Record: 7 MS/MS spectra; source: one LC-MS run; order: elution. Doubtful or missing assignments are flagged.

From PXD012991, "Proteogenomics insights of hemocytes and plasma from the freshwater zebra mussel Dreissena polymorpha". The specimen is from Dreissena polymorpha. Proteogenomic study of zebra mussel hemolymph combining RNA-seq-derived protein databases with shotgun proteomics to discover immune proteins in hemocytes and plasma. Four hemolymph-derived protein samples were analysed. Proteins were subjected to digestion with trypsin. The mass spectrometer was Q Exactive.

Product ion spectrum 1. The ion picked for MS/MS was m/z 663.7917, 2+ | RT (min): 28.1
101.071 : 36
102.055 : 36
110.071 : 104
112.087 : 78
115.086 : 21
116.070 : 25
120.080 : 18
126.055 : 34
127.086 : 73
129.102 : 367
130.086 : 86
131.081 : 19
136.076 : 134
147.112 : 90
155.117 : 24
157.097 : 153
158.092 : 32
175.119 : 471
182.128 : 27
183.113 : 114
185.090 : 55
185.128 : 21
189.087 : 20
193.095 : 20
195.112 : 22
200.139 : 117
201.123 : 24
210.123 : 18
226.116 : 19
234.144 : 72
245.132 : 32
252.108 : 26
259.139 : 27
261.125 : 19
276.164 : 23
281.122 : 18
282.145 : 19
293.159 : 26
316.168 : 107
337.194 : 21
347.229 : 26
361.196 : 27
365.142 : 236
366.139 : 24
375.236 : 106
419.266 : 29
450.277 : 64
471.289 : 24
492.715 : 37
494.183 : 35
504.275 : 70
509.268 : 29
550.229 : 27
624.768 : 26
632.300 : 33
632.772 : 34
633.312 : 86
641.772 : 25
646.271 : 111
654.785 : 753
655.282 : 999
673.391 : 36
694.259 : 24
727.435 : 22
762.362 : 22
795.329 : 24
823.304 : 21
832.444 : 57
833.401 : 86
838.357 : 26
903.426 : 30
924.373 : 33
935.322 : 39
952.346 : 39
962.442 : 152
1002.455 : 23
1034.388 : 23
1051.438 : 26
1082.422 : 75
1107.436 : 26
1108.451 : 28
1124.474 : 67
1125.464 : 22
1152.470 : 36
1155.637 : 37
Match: QVDEAEEEVTR plus a sodium ion in place of a proton (+21.982 Da), site not determined
Estimated confidence: highly likely
Alternative assignments: -
Taxon: Dreissena polymorpha
Interpreted peaks:
a1+: 101.07
imm. E: 102.06
imm. R-NH3: 112.09
y1-NH3+: 158.09
y1+: 175.12
int(VT-H2O): 183.11
a2+: 200.14
int(VT): 201.12
b2-H2O+: 210.12
y2-NH3+: 259.14
y2+: 276.16
b3+: 365.14
y3+: 375.24
b4+: 494.18
y4+: 504.28
y9++: 550.23
y5+: 633.31
precursor-H2O++: 654.79
precursor-NH3++: 655.28
b6+: 694.26
y6+: 762.36
b7+: 823.30
y7+: 833.40
b8-NH3+: 935.32
b8+: 952.35
y8+: 962.44
b9-NH3+: 1034.39
y9-NH3+: 1082.42
a10+: 1124.47
b10+: 1152.47

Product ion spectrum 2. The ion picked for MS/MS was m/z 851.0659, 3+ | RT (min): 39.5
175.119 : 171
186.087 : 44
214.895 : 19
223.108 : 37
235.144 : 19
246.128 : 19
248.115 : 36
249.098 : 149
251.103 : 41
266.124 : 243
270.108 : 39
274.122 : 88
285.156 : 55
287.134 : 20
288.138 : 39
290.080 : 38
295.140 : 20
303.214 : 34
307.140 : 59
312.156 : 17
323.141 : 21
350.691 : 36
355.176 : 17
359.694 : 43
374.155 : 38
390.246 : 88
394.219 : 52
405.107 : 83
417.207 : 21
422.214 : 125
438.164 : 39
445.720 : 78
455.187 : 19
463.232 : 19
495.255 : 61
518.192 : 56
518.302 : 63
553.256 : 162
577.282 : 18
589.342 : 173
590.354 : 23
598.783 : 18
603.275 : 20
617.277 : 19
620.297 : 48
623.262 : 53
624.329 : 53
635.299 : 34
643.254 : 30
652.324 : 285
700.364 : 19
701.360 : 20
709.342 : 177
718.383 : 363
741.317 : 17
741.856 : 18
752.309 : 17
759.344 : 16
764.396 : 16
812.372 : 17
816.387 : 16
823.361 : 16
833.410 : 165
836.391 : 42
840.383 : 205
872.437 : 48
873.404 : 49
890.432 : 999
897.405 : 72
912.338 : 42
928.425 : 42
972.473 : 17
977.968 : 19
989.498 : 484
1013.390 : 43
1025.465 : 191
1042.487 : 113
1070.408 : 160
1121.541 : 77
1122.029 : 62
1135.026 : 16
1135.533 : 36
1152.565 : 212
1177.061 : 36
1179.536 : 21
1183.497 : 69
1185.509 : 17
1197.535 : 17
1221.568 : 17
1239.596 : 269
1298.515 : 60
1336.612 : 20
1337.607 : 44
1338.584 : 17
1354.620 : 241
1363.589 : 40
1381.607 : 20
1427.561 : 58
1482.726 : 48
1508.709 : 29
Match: no peptide assigned

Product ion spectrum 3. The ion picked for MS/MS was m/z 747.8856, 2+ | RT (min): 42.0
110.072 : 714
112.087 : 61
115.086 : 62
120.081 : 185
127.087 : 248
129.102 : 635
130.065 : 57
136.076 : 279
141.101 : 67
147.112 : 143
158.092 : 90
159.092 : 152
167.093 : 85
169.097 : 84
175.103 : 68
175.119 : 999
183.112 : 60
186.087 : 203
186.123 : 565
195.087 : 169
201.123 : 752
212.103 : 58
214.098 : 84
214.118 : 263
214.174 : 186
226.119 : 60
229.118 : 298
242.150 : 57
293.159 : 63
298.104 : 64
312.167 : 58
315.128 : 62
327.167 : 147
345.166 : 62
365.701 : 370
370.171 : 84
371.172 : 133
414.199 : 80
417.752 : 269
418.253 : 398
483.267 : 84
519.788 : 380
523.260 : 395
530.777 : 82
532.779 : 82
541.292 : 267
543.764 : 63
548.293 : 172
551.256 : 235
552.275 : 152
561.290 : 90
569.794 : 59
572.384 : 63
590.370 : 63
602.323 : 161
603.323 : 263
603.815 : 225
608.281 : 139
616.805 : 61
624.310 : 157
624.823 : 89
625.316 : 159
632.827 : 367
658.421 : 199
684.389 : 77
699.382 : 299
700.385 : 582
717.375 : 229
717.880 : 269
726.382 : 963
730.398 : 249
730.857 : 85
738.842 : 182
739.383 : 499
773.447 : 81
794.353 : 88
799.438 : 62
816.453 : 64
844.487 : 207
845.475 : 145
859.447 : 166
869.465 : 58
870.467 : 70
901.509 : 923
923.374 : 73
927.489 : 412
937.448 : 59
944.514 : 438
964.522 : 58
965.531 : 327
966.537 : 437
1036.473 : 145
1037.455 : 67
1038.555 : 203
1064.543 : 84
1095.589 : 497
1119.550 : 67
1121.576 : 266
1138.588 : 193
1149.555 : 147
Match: DLQGHGADELIK[Carbamyl]R
Estimated confidence: highly likely
Alternative assignments: -
Explained intensity: 33% | Backbone bonds with an ion: 11 of 12 | Taxon: Dreissena polymorpha
Interpreted peaks:
imm. H: 110.07
imm. R-NH3: 112.09
y1-NH3+: 158.09
y1+: 175.12
a2+: 201.12
b2+: 229.12
b4+: 414.20
a5+: 523.26
y9-NH3++: 532.78
y9++: 541.29
b5+: 551.26
y10-NH3++: 561.29
y10++: 569.79
y4+: 572.38
b6+: 608.28
y11-H2O++: 624.82
y11-NH3++: 625.32
precursor-NH3++: 739.38
b8+: 794.35
y6-NH3+: 799.44
y6+: 816.45
y7-NH3+: 870.47
b9+: 923.37
y8-NH3+: 927.49
y8+: 944.51
b10+: 1036.47
y9-NH3+: 1064.54
y10-NH3+: 1121.58
y10+: 1138.59
b11+: 1149.56

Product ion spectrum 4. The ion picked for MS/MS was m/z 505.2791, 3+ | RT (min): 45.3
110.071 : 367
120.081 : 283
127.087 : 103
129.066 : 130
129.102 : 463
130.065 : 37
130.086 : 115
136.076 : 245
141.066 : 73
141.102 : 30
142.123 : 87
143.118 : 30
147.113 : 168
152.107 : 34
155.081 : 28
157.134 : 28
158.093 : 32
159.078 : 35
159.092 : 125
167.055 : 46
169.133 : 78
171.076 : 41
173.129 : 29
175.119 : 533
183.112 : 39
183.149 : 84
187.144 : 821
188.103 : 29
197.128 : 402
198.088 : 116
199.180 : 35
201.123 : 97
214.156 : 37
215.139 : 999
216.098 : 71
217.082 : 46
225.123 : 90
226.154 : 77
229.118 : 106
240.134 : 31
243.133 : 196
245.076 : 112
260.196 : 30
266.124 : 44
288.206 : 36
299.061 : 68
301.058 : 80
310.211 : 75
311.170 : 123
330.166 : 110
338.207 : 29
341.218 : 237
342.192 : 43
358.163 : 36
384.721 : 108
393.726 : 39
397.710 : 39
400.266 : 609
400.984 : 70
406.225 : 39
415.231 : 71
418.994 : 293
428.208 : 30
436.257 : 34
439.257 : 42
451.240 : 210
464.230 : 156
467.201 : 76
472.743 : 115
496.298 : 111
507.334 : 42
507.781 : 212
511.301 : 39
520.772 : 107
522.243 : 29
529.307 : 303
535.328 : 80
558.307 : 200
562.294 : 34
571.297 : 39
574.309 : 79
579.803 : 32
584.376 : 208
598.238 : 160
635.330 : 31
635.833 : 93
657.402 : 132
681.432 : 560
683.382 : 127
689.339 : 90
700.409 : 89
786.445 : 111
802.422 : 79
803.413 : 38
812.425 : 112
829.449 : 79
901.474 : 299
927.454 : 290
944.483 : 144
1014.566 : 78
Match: no confident match

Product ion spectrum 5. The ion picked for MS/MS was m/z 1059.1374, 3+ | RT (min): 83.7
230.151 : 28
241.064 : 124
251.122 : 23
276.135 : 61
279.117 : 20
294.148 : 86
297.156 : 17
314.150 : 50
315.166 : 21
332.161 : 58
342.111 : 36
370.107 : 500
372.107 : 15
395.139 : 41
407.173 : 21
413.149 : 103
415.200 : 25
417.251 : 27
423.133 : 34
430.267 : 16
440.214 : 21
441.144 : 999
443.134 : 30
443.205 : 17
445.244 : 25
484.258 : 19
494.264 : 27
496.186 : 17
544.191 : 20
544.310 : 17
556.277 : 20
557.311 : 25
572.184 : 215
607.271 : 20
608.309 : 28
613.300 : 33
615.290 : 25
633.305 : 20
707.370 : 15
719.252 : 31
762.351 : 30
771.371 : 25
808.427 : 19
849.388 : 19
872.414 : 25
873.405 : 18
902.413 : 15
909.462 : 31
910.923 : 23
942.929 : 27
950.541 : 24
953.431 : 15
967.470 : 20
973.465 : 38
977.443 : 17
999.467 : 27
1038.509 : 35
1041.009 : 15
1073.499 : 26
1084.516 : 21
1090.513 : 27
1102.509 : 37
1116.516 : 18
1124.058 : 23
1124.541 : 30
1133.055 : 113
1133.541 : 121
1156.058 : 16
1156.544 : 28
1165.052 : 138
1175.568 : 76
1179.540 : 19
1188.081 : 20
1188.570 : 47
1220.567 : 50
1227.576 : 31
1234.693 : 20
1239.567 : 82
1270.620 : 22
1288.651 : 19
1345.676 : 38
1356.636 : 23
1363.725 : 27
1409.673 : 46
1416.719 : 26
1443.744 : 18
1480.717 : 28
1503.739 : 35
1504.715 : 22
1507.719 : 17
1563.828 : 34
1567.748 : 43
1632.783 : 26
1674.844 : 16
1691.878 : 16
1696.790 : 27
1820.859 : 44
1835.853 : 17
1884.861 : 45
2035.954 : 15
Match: C[Pyro-carbamidomethyl]PEAMFQPSFLGMESAGIHETTYNSIM[Oxidation]K
Estimated confidence: more likely than not
Alternative assignments: -
Interpreted peaks:
y2-CH4SO+: 230.15
b2+: 241.06
int(MF-CO): 251.12
y2-H2O+: 276.14
int(MF): 279.12
y2+: 294.15
int(NSI-H2O): 297.16
int(PSF-H2O): 314.15
int(NSI): 315.17
int(PSF): 332.16
a3+: 342.11
b3+: 370.11
int(MFQ): 407.17
a4+: 413.15
b4-H2O+: 423.13
y4-CH4SO+: 430.27
b4+: 441.14
int(PSFL): 445.24
y4+: 494.26
a5+: 544.19
y5-CH4SO+: 544.31
b5+: 572.18
y5+: 608.31
int(PSFLGM): 633.31
y6-CH4SO+: 707.37
b6+: 719.25
y6+: 771.37
y7+: 872.41
y8-CH4SO+: 909.46
y17-CH4SO++: 910.92
y17++: 942.93
y18-CH4SO++: 967.47
y8+: 973.47
y18++: 999.47
y9-CH4SO+: 1038.51
y20-CH4SO++: 1084.52
y9+: 1102.51
y20++: 1116.52
y21++: 1165.05
y10-CH4SO+: 1175.57
y22-NH3++: 1220.57
y10+: 1239.57
y11-CH4SO+: 1288.65
y12-CH4SO+: 1345.68
y12+: 1409.67
y13-CH4SO+: 1416.72
y13+: 1480.72
y14-CH4SO+: 1503.74
y14+: 1567.75
y15-CH4SO+: 1632.78
y15+: 1696.79
y17-CH4SO+: 1820.86
y17+: 1884.86

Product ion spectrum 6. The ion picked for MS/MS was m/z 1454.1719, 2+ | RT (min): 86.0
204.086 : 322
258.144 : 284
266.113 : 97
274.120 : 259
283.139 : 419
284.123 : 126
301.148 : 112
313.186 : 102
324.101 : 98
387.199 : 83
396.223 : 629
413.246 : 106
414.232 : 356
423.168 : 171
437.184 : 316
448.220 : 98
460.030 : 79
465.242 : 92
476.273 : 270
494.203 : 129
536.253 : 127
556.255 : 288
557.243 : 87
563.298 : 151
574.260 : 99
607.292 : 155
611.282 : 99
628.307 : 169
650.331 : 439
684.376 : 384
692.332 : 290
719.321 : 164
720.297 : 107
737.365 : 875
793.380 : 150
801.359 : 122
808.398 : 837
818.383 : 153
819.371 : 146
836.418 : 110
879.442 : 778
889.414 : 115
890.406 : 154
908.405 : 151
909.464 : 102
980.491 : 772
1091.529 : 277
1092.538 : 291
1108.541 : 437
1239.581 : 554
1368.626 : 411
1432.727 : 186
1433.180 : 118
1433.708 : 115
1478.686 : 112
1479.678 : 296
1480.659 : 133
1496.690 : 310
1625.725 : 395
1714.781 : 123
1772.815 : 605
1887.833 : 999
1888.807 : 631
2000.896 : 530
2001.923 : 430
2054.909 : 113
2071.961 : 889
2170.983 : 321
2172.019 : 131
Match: EK[Carbamyl]LC[Carbamidomethyl]YVALDFEQEMQTAASSSSLEK
Estimated confidence: highly likely
Alternative assignments: -
Explained intensity: 77% | Backbone bonds with an ion: 19 of 24
Interpreted peaks:
y2-H2O+: 258.14
int(LC[Carbamidomethyl]): 274.12
b2-H2O+: 283.14
b2-NH3+: 284.12
b2+: 301.15
int(C[Carbamidomethyl]Y): 324.10
b3-H2O+: 396.22
b3+: 414.23
int(C[Carbamidomethyl]YV): 423.17
int(LC[Carbamidomethyl]Y): 437.18
y4+: 476.27
int(C[Carbamidomethyl]YVA): 494.20
int(LC[Carbamidomethyl]YV): 536.25
b4-H2O+: 556.26
b4-NH3+: 557.24
y5+: 563.30
b4+: 574.26
y12-H2O++: 611.28
y6+: 650.33
b5-H2O+: 719.32
b5-NH3+: 720.30
y7+: 737.37
y8+: 808.40
b6-H2O+: 818.38
b6-NH3+: 819.37
y9+: 879.44
b7-H2O+: 889.41
b7-NH3+: 890.41
y10+: 980.49
y11-NH3+: 1091.53
y11-NH3+ isotope: 1092.54
y11+: 1108.54
y12+: 1239.58
y13+: 1368.63
y14-H2O+: 1478.69
y14-NH3+: 1479.68
y14+: 1496.69
y15+: 1625.73
y16+: 1772.82
y17+: 1887.83
y18+: 2000.90
y19-NH3+: 2054.91
y19+: 2071.96
b18+: 2170.98

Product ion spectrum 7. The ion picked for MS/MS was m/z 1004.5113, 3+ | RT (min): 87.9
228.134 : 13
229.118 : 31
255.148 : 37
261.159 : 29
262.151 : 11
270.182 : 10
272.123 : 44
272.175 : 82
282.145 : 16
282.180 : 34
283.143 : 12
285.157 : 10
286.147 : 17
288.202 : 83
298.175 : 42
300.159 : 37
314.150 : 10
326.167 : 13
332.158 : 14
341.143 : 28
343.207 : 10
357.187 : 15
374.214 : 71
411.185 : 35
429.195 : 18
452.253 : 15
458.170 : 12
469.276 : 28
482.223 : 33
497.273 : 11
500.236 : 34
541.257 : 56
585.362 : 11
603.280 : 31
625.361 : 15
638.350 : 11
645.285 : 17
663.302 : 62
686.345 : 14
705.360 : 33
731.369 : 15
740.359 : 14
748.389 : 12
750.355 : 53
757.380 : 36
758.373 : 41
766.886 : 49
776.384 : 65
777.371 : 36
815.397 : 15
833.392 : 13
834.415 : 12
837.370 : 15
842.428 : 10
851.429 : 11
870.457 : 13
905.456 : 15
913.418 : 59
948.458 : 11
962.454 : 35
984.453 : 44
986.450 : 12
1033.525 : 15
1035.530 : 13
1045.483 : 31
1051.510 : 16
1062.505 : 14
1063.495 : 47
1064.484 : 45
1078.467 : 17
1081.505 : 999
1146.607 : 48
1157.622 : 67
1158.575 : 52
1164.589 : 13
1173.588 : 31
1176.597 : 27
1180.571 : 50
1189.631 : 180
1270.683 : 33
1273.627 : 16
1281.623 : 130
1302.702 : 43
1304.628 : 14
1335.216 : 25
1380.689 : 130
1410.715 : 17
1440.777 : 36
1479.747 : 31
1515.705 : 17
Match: no confident match